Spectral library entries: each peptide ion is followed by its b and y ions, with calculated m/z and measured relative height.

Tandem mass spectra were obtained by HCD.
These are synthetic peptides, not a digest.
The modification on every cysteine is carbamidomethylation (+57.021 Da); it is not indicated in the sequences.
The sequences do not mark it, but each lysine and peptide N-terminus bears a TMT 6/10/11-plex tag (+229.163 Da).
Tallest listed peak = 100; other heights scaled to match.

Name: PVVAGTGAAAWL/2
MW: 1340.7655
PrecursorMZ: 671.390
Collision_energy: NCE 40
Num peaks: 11
132.1019 5 y1
318.1812 20 y2
426.2914 66 b2
525.3598 100 b3
596.3969 68 b4
653.4184 42 b5
754.4661 32 b6
811.4875 95 b7
882.5247 92 b8
953.5618 81 b9
1024.5989 32 b10

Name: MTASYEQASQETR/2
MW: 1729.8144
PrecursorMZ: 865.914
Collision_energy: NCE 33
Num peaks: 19
175.1190 51 y1
276.1666 100 y2
361.2107 82 b1
462.2584 43 b2
533.2955 42 b3
620.3275 56 b4
691.3369 17 y6
783.3909 40 b5
819.3955 50 y7
912.4334 75 b6
948.4381 26 y8
1040.4921 48 b7
1111.5292 60 b8
1198.5612 75 b9
1269.5706 40 y11
1326.6198 14 b10
1370.6183 82 y12
1455.6624 28 b11
1556.7100 17 b12

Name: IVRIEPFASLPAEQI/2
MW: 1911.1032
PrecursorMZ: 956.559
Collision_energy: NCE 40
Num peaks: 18
132.1019 15 y1
260.1605 19 y2
343.2543 36 b1
442.3227 18 b2
542.8395 26 b7++
557.2930 28 y5
578.3580 45 b8++
598.4238 24 b3
621.8740 100 b9++
678.4161 37 b10++
711.5079 7 b4
726.9424 12 b11++
762.4610 12 b12++
840.5505 49 b5
1084.6716 9 b7
1155.7087 10 b8
1242.7407 33 b9
1355.8248 11 b10

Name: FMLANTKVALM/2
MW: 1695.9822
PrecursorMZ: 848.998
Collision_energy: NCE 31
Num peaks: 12
377.2386 25 b1
508.2791 25 b2
621.3632 19 b3
632.8781 38 b7++
682.4122 62 b8++
692.4003 12 b4
717.9308 100 b9++
774.4728 88 b10++
1005.5964 6 y7
1076.6335 12 y8
1189.7177 6 y9
1320.7581 6 y10

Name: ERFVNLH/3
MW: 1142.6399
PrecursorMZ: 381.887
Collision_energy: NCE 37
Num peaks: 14
156.0768 100 y1
258.1606 27 b2++
269.1608 4 y2
331.6948 10 b3++
359.2128 7 b1
381.2290 11 b4++
383.2037 3 y3
393.2245 1 y6++
438.2505 38 b5++
482.2722 1 y4
515.3139 2 b2
662.3823 1 b3
761.4507 2 b4
875.4937 7 b5